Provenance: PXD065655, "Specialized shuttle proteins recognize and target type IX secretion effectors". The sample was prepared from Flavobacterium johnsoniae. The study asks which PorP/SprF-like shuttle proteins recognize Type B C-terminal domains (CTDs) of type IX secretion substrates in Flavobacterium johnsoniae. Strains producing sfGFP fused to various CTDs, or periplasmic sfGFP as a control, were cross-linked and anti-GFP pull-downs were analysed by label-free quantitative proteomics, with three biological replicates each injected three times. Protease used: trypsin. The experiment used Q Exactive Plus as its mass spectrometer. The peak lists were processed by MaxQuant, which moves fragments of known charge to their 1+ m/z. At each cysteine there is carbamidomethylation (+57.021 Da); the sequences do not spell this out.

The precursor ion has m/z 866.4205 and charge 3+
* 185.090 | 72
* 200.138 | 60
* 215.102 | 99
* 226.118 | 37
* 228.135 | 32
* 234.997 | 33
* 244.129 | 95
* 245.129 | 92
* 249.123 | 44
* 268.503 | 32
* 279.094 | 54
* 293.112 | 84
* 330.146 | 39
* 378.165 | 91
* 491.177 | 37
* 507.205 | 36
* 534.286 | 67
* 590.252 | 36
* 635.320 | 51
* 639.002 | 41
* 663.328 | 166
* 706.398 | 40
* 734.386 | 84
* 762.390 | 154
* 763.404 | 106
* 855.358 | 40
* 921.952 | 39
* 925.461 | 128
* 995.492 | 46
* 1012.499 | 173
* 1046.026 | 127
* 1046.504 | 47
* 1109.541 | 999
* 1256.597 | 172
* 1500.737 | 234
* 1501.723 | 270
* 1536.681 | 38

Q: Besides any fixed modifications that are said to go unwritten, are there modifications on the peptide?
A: No, none to report.

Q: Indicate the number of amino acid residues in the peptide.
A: Residue count: 22.

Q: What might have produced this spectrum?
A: VDYETFVDKPFFPSYVETQSAK
Conf.: 0.99
Other candidates: -

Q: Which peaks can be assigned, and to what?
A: y5+ at 534.286, y6+ at 663.328, y7+ at 762.390, y8+ at 925.461, y9+ at 1012.499, y10+ at 1109.541, y11+ at 1256.597, y13+ at 1500.737, y16++ at 921.952, y17++ at 995.492, y18++ at 1046.026, b2+ at 215.102, b3+ at 378.165, b4+ at 507.205, y2-H2O+ at 200.138, b5-H2O+ at 590.252, int(PS) at 185.090, int(DK) at 244.129, int(PF) at 245.129, int(TF) at 249.123, int(DY) at 279.094, int(YE) at 293.112

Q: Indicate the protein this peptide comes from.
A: Pectin or pectate lyase-like protein Polysaccharide lyase family 1 (Fjoh_4098, A5FCG0), residues 603 to 624.

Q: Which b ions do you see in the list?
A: b2, b3 and b4.